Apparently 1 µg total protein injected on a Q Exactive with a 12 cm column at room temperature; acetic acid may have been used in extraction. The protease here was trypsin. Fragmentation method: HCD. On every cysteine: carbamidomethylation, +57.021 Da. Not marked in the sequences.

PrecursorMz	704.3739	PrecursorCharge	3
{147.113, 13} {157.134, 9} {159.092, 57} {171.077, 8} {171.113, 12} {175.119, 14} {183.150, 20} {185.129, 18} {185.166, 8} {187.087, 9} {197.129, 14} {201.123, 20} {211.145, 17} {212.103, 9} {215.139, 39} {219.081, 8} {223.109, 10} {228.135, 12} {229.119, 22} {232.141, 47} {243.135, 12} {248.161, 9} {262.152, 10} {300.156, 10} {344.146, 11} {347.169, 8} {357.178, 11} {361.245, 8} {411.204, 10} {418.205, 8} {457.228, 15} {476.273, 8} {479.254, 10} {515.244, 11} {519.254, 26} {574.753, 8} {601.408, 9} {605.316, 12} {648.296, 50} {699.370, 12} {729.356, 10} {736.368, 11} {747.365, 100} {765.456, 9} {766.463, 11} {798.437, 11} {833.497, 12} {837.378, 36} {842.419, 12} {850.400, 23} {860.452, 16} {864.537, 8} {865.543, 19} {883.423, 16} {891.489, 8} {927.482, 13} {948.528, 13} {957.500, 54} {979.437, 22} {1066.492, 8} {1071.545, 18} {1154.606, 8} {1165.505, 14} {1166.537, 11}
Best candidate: IAVDATQVEINPLVETADGR
Probability correct: 0.99
Could also be: none
Mods: none | Explained intensity: 41% | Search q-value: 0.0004 | Residues the ladder does not order: I1-A2, V3-Q7
Peak annotations: 157.134 (a2), 175.119 (y1), 185.129 (b2), 232.141 (y2), 347.169 (y3), 357.178 (internal-QVE), 418.205 (y4), 479.254 (y9++), 519.254 (y5), 648.296 (y6), 699.370 (b7), 729.356 (y7-H2O), 747.365 (y7), 798.437 (b8), 860.452 (y8), 927.482 (b9), 957.500 (y9), 1071.545 (y10), 1154.606 (b11)